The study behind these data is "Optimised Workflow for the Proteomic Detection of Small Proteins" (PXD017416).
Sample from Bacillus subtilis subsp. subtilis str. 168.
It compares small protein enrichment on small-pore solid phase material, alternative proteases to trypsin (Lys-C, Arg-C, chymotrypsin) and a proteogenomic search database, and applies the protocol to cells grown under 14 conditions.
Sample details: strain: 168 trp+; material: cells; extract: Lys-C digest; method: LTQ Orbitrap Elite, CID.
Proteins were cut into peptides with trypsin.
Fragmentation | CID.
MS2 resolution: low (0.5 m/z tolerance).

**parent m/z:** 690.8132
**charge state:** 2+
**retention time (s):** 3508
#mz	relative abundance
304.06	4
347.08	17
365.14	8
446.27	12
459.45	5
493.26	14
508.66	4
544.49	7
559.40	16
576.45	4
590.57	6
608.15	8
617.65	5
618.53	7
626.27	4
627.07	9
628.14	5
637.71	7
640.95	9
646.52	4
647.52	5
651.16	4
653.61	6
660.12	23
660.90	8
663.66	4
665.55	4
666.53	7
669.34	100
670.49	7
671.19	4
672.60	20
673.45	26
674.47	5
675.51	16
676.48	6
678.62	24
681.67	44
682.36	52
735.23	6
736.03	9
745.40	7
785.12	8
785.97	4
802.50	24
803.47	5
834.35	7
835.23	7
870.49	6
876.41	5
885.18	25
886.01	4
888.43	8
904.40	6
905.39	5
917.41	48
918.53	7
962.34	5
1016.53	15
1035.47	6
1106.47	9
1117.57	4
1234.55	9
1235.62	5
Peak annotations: y4 (493.26); y6 (745.40); y7 (802.50); y8 (917.41); y9 (1016.53); y10 (1117.57); y10^2 (559.40); y11^2 (640.95); b3 (365.14); b8 (888.43); b9 (1035.47); b10 (1106.47); b11 (1234.55); b3-18 (347.08); b4-18 (446.27); b8-18 (870.49); precursor-18^2 (681.67); y7 M+1 (803.47); y8 M+1 (918.53); b11 M+1 (1235.62)
Possible identities:
1. (+43.01)-GYTVDGHDFAQK, 80%